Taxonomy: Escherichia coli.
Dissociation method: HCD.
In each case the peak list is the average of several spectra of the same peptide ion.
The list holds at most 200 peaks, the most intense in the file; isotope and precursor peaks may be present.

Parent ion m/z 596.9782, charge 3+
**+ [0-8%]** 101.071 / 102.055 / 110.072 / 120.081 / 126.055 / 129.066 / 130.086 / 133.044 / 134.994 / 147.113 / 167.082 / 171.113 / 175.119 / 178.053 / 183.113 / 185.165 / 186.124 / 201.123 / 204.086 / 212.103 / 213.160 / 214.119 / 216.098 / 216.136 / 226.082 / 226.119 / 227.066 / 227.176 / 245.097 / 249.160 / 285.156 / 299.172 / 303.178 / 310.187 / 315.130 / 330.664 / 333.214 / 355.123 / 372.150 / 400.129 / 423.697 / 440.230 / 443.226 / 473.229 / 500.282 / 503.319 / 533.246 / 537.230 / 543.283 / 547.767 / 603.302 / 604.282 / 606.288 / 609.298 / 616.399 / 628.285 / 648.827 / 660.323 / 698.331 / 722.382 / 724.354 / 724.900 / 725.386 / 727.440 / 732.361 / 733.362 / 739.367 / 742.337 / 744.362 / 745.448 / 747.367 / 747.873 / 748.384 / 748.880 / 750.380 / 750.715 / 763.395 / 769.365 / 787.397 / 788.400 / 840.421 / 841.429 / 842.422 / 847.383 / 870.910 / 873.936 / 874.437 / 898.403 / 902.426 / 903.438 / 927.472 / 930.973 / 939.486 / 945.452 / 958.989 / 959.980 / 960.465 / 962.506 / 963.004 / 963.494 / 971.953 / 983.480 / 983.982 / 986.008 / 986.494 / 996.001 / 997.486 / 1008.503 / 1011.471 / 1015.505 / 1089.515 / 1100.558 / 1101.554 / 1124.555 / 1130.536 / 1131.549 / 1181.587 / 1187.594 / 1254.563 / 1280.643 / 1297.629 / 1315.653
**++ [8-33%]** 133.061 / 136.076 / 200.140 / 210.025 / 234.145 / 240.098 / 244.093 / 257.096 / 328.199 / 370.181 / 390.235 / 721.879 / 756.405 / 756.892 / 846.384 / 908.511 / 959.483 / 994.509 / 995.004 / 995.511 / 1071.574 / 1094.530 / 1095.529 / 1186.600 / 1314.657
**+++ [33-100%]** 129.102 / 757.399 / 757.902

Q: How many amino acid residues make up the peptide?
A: Length: 15 residues.

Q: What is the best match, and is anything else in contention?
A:
#1 KM[Oxidation]AKQDYYEILGVSK: firm

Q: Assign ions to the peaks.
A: y1 147.11, y2 234.15, y3 333.21, y4 390.24, y5 503.32, y6 616.40, y7 745.45, y8 908.51, y9 1071.57, y10 1186.60, y11 1314.66, y12^2 721.88, y13^2 757.40, y1-H2O 129.10, y1-NH3 130.09, y2-H2O 216.14, y7-H2O 727.44, y11-NH3 1297.63, y11-H2O^2 648.83, y13-NH3^2 748.88, internal AKQ 328.20, internal AKQD 443.23, Q immonium 101.07, E immonium 102.06, Y immonium 136.08, y12^2 M+1 722.38, y13^2 M+1 757.90, y10 M+1 1187.59, y11 M+1 1315.65